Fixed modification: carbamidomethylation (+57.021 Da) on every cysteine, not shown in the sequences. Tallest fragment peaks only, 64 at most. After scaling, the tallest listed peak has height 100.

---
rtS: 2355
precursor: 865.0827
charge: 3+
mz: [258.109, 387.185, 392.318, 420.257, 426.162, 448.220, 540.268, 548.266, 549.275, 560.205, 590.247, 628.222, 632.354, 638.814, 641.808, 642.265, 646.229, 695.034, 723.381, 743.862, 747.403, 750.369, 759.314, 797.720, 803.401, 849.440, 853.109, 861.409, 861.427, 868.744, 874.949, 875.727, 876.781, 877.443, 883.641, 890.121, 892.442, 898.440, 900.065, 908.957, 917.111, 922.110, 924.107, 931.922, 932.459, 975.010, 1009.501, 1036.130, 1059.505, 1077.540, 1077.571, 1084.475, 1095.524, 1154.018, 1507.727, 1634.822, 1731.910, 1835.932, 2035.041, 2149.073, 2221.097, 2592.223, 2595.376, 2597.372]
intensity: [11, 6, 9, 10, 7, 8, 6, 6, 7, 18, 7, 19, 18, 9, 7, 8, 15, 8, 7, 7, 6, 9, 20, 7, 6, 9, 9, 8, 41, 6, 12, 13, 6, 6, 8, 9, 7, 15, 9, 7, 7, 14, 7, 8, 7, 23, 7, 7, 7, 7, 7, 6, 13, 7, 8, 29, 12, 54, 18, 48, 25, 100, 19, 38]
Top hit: GEADADSLSLKPAGWYADNNVMLR - very likely, 90%
Mods: none
Molecular formula: C112H173N31O38S
Calculated mass: 2592.2279 Da
Fragment ions: y(5) 632.35, y(7) 861.43, y(8) 932.46, y(9) 1095.52, y(9)++ 548.27, y(14) 1634.82, y(18) 2035.04, y(20) 2221.10, b(3) 258.11, b(7) 646.23, b(8) 759.31, y(16)-H2O++ 908.96, y(18)-NH3++ 1009.50, b(5)-H2O 426.16, b(7)-H2O 628.22, int. ADSL 387.19

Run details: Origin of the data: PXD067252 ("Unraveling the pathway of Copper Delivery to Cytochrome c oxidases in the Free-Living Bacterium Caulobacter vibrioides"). Sample origin: Caulobacter vibrioides NA1000. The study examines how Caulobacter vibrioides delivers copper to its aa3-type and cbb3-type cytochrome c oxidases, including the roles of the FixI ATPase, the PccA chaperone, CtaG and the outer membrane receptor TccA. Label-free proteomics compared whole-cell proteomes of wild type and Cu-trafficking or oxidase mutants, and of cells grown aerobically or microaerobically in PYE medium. The sample: strain: NA1000; material: whole cells. Digestion: trypsin. Source instrument: timsTOF Pro.